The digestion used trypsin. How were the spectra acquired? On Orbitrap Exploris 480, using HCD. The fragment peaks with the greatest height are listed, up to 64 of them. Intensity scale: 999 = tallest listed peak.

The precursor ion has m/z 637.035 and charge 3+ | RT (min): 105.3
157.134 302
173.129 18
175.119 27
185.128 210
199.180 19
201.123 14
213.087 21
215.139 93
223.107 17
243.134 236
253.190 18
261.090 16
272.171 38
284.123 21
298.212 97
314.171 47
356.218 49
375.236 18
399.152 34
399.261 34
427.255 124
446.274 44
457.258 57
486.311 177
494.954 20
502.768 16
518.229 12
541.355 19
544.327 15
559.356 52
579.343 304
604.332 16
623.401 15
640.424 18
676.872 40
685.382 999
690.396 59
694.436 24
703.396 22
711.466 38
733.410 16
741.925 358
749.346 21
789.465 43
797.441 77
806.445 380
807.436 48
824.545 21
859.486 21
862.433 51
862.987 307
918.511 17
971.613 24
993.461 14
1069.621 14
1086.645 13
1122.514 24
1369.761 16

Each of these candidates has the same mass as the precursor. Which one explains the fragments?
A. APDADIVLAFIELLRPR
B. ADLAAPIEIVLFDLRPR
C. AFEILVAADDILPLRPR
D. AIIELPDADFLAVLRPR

D
b and y ion matches: 4 for A, 3 for B, 3 for C and 18 for D.

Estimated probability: 99%
Identified fragments: 157.134 is a2; 175.119 is y1; 185.128 is b2; 213.087 is int(PD); 215.139 is int(IE-CO); 243.134 is int(IE); 272.171 is y2; 284.123 is int(PDA); 298.212 is b3; 356.218 is int(IIE); 399.152 is int(PDAD); 399.261 is a4; 427.255 is b4; 486.311 is y8++; 541.355 is y4; 579.343 is y10++; 623.401 is y5-NH3; 640.424 is y5; 676.872 is y12-NH3++; 685.382 is y12++; 694.436 is y6-NH3; 711.466 is y6; 733.410 is y13-NH3++; 741.925 is y13++; 797.441 is y14-H2O++; 806.445 is y14++; 824.545 is y7; 859.486 is b16-NH3++; 862.987 is y15++; 971.613 is y8; 1069.621 is y9-NH3; 1086.645 is y9; 1369.761 is y12
Likely co-fragmented peptide: AAEKYDAIMEVMLASLR (3+), giving 375.236 is y3; 446.274 is y4; 559.356 is y5; 690.396 is y6; 749.346 is b7; 789.465 is y7; 862.433 is b8; 918.511 is y8; 1122.514 is b10